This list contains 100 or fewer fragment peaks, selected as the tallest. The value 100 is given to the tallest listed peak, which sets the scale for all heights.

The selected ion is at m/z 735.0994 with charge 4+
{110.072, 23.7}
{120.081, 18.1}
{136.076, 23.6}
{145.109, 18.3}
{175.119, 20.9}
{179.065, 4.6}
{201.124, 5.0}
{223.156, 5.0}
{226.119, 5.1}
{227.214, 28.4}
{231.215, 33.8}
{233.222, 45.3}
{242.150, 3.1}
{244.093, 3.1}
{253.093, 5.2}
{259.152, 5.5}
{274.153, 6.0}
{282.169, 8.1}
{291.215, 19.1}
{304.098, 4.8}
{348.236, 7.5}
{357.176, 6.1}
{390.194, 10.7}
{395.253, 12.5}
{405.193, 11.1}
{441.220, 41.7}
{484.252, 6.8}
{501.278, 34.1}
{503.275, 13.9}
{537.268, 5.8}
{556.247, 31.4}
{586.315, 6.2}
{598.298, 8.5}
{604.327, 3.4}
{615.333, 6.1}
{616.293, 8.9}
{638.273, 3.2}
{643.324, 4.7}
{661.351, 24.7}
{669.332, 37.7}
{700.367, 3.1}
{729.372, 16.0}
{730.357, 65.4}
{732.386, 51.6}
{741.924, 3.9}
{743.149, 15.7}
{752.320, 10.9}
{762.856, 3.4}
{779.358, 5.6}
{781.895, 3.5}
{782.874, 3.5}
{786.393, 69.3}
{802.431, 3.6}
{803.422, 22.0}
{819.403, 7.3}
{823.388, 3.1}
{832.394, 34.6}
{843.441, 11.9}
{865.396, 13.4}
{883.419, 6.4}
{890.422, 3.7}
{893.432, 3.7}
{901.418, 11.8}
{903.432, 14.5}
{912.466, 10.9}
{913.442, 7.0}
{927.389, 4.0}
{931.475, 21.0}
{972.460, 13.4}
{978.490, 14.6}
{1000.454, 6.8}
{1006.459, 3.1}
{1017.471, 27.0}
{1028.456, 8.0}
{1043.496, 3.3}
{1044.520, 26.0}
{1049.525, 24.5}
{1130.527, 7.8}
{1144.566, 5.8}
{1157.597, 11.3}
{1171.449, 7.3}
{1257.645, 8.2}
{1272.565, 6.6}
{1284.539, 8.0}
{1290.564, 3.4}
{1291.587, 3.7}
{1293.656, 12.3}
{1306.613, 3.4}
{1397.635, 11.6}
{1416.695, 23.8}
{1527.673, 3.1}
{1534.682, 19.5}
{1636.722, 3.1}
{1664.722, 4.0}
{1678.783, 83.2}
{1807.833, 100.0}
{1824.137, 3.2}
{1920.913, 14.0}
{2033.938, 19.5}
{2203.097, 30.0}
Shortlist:
- [+144.1021]-HILEDYSREEFDELNAYIDHER (prob. 0.99)
Modifications: an iTRAQ 4-plex tag on the N-terminus; Elemental formula: C126[13C]3H189N34[15N]O44; Calculated monoisotopic mass: 2936.3699 Da; Error: -0.5 ppm; Bond coverage: 12 of 21; Observed mass: 2936.368 Da; Residues the ladder does not order: L3-E10, F11-D12, H20-E21
Interpreted peaks:
* 175.12 = y1
* 441.22 = y3
* 556.25 = y4
* 669.33 = y5
* 832.39 = y6
* 903.43 = y7
* 1017.47 = y8
* 282.17 = b1
* 395.25 = b2
* 1416.70 = b10
* 1678.78 = b12
* 1807.83 = b13
* 1920.91 = b14
* 1000.45 = y8-NH3
* 357.18 = int. ELN
* 110.07 = Imm-H
* 120.08 = Imm-F
* 136.08 = Imm-Y
* 145.11 = intact tag
Probably co-isolated: [+144.1021]-NMITGAAQM[+15.9949]DGAILVC[+57.0215]SAADGPMPQTR, charge 4, m/z 734.85; its peaks: b2 390.19, y4 501.28, b3 503.28, b4 604.33, b5 661.35, y6 729.37, b6 732.39, y7 786.39, b7 803.42, y8 901.42, b8 931.48, y9 972.46, y10 1043.50, y11 1130.53, y12 1290.56

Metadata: Sample from Neisseria gonorrhoeae. Cells grown 20 h on GC agar, lysed in urea/SDS with sonication, reduced, alkylated, acetone-precipitated, trypsin-digested, iTRAQ 4plex labelled and pooled; high-pH RP fractionation into 12 fractions; nano-LC C18 on Q Exactive. Protease: trypsin. Acquisition instrument: Q Exactive.